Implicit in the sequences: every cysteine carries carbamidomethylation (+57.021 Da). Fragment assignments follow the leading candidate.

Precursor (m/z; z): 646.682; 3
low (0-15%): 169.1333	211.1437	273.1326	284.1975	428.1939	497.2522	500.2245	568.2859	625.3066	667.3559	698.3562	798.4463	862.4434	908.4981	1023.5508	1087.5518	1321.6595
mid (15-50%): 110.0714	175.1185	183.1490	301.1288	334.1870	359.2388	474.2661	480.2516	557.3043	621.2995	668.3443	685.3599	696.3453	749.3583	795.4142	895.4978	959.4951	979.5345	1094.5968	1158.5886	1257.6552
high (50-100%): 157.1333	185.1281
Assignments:
- 175.12: y1 +R
- 359.24: y3 +AL
- 474.27: y4 +D
- 621.30: y5 +M[Oxidation]
- 749.36: y6 +Q
- 862.44: y7 +L
- 959.50: y8 +P
- 480.25: y8++
- 1087.55: y10 +GA
- 1158.59: y11 +A
- 1321.66: y12 +Y
- 185.13: b2 +AI
- 284.20: b3 +V
- 908.50: b9
- 979.53: b10 +A
- 557.30: y5-CH4SO
- 685.36: y6-CH4SO
- 798.45: y7-CH4SO
- 895.50: y8-CH4SO
- 1023.55: y10-CH4SO
- 1094.60: y11-CH4SO
- 1257.66: y12-CH4SO
- 157.13: a2
- 183.15: internal PL-CO
- 211.14: internal PL
- 273.13: internal HY-CO
- 301.13: internal HY
- 334.19: internal PVH
- 497.25: internal PVHY
- 568.29: internal PVHYA
- 625.31: internal PVHYAG
- 110.07: H immonium
Top hit: AIVPVHYAGAPLQM[Oxidation]DALR
Confidence: very high, 99%
Other candidates: none in contention
Theoretical neutral mass: 1937.0193 Da | Intensity explained: 87% | Bond coverage: 13 of 17 | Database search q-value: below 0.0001 | Observed mass: 1937.024 Da | Order not shown by the fragments: A1-I2, P4-H6, A16-L17

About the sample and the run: The protease here was trypsin. Fragmentation by HCD; spectra measured on Q Exactive.